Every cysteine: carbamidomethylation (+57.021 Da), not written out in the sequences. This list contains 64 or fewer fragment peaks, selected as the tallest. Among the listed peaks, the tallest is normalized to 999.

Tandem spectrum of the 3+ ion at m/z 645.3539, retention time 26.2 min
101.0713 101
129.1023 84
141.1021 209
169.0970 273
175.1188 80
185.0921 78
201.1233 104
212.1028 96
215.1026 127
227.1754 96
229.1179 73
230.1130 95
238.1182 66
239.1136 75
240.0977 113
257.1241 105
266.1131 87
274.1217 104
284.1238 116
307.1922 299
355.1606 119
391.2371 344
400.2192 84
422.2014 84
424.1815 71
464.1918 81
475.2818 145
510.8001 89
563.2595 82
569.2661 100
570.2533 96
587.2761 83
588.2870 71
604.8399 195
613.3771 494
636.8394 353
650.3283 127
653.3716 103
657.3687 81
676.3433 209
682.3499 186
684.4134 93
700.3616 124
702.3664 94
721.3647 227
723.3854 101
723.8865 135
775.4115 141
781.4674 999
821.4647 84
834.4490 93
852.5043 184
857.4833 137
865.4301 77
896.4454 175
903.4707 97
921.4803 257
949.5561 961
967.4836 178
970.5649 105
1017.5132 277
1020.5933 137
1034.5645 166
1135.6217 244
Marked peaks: 613.3771: y(6), 307.1922: y(6)²⁺, 684.4134: y(7), 781.4674: y(8), 391.2371: y(8)²⁺, 852.5043: y(9), 949.5561: y(10), 475.2818: y(10)²⁺, 1020.5933: y(11), 510.8001: y(11)²⁺, 1135.6217: y(12), 230.1130: b(2), 587.2761: b(7), 700.3616: b(8), 129.1023: y(1)-H2O, 212.1028: b(2)-H2O, 284.1238: b(3)-NH3, 355.1606: b(4)-NH3, 569.2661: b(7)-H2O, 570.2533: b(7)-NH3, 682.3499: b(8)-H2O, 896.4454: b(10)-H2O, 967.4836: b(11)-H2O, 101.0713: a(1), 141.1021: internal-AP-CO, 169.0970: internal-AP, 215.1026: internal-VD
Best match: QTAASAGLVDAPAPAPAAARK, 99%
Molecular formula: C83H140N26O27 | Theoretical neutral mass: 1933.0381 Da | Mass error: +0.9 ppm | Intensity explained: 58% | Backbone bonds with an ion: 10 of 20 | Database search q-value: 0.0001 | Source protein: Synapsin-2 (SYN2, Q92777) | Residues: 92-112 | Protein's organism: Homo sapiens
Likely co-fragmented peptide: ICNQVLVCER, 2+, precursor 645.82. Ions: 175.1188: y(1), 274.1217: b(2), 464.1918: y(3), 563.2595: y(4), 676.3433: y(5), 775.4115: y(6), 903.4707: y(7), 1017.5132: y(8)

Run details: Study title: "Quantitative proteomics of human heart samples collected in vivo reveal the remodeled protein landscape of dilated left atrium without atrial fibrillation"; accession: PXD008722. The sample was obtained from Homo sapiens. Deep label-free proteomics of cardiac biopsies taken during mitral valve surgery from patients with mitral valve regurgitation and dilated left atrium but no atrial fibrillation, comparing right atrium, left atrium and left ventricle. These runs cover only right atrial biopsies from three individuals, each pre-fractionated into 12 high-pH fractions. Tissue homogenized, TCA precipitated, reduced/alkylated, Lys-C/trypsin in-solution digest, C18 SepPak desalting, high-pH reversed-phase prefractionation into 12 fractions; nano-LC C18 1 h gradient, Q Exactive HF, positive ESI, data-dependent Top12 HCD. Sample details: material: right atrium biopsy; clinical group: mitral valve regurgitation; fraction: 7. Enzyme used for proteolysis: trypsin. MS2 fragmentation method: HCD.